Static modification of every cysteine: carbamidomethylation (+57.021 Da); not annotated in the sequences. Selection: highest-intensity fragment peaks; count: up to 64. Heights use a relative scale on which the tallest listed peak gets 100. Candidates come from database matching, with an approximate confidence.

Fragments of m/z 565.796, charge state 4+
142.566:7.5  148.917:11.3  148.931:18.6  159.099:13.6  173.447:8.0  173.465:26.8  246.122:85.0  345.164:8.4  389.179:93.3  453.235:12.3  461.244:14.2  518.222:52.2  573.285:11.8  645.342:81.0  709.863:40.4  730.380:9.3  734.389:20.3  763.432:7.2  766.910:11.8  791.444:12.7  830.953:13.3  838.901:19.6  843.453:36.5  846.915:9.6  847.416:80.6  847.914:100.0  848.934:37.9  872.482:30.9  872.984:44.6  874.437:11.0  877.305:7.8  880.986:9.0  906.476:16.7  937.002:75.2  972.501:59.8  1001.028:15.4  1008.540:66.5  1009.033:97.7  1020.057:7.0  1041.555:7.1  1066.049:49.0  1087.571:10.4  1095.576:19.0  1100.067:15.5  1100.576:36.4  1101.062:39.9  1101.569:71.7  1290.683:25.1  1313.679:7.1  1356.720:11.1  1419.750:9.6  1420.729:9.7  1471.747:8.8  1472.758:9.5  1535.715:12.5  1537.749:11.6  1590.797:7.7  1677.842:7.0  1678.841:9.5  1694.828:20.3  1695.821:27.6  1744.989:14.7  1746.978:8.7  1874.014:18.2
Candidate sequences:
* ENQEVILEEVRDFQLRDK | 99%
Modified residues: none | Formula: C97H158N28O34 | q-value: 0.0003 | Species: Mus musculus | Precursor neutral mass: 2259.155 Da | Order taken from the database: E1-N2, V5-I6, E9-R11, F13-R16
Annotated peaks:
246.122 → z2
453.235 → z7²⁺
645.342 → z10²⁺
709.863 → z11²⁺
872.482 → z14²⁺
937.002 → z15²⁺
1001.028 → z16²⁺
389.179 → c3
518.222 → c4
730.380 → c6
843.453 → c7
972.501 → c8
1356.720 → c11
1471.747 → c12
1008.540 → c16²⁺
1066.049 → c17²⁺
791.444 → z6+H
906.476 → z7+H
1290.683 → z10+H
1874.014 → z15+H
872.984 → z14²⁺ 13C
1009.033 → c16²⁺ 13C
1472.758 → c12 13C

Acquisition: The material is from Mus musculus. Conditions of this sample: run type: fraction series; strain: C57BL/6; material: cerebellum; extract: synaptosome fraction; treatment: DSSO cross-linking; fraction: SCX fraction 19. The proteins underwent trypsin digestion. Which instrument and fragmentation? LTQ Orbitrap Elite and ETD.